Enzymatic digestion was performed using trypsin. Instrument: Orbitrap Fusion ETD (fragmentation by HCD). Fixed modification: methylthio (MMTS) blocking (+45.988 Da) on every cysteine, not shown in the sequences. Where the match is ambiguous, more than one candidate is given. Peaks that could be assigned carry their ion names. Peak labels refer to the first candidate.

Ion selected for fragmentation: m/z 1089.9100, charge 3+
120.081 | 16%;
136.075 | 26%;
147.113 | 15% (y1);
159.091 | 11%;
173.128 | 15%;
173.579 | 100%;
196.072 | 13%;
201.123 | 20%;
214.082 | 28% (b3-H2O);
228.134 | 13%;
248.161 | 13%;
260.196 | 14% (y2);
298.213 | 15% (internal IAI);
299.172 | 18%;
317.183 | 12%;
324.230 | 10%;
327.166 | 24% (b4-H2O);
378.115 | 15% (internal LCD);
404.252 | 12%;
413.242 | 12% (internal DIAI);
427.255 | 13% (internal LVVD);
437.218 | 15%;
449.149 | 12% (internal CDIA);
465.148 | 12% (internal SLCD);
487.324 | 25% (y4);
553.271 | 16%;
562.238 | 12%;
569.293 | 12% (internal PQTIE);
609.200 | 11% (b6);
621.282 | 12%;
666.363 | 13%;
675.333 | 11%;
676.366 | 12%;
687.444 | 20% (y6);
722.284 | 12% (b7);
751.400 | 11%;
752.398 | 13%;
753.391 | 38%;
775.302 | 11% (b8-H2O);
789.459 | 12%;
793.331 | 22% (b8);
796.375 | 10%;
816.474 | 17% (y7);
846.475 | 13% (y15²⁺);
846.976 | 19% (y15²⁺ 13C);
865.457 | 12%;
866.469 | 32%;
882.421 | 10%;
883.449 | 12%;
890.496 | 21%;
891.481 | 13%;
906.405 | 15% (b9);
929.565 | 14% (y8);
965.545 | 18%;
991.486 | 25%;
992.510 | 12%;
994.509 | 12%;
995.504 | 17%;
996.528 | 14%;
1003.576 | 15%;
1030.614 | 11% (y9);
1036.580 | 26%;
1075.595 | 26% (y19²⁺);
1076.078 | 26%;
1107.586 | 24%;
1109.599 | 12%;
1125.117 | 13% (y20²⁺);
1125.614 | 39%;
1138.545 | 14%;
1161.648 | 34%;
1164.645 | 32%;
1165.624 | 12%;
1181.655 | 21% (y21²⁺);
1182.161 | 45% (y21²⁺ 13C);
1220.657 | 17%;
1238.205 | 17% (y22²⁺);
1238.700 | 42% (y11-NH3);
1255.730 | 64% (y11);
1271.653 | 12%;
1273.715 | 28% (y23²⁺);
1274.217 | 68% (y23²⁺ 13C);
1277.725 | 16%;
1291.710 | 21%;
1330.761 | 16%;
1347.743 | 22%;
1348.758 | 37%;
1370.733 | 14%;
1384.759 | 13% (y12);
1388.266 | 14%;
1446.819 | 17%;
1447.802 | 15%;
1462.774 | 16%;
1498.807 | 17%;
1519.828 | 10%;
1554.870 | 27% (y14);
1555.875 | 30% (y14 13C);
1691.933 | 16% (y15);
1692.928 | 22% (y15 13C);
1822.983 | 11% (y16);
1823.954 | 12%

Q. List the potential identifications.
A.
  GSSLCDIAILVVDIMHGLEPQTIESINILK: 0.99

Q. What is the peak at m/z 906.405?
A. The ion at m/z 906.405 is b9, corresponding to the first 9 residues (GSSLCDIAI), charge 1+.

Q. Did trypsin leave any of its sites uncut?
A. Zero.